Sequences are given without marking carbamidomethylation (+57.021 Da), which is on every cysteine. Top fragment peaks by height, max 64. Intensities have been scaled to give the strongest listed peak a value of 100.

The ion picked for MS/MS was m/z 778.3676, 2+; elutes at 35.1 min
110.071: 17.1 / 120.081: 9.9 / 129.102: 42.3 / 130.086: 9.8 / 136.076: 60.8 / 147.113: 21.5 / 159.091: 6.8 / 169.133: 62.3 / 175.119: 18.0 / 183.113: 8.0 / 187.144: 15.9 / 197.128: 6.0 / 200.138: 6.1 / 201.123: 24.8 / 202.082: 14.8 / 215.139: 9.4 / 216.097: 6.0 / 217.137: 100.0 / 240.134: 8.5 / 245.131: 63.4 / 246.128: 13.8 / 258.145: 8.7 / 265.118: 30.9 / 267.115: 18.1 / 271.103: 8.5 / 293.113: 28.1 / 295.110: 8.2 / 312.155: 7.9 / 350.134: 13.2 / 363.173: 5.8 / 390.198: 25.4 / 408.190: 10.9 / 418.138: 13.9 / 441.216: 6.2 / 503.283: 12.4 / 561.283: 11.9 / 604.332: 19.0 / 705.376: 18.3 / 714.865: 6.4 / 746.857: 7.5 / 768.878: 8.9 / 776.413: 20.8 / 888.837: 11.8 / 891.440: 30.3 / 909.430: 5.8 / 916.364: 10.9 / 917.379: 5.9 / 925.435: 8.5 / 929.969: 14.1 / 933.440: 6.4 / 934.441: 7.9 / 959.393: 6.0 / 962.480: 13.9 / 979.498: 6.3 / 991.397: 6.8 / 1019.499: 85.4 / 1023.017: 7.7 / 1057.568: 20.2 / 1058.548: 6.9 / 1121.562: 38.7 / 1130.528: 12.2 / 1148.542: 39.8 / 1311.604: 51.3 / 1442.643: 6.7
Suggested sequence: unknown

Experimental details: Enzyme: trypsin.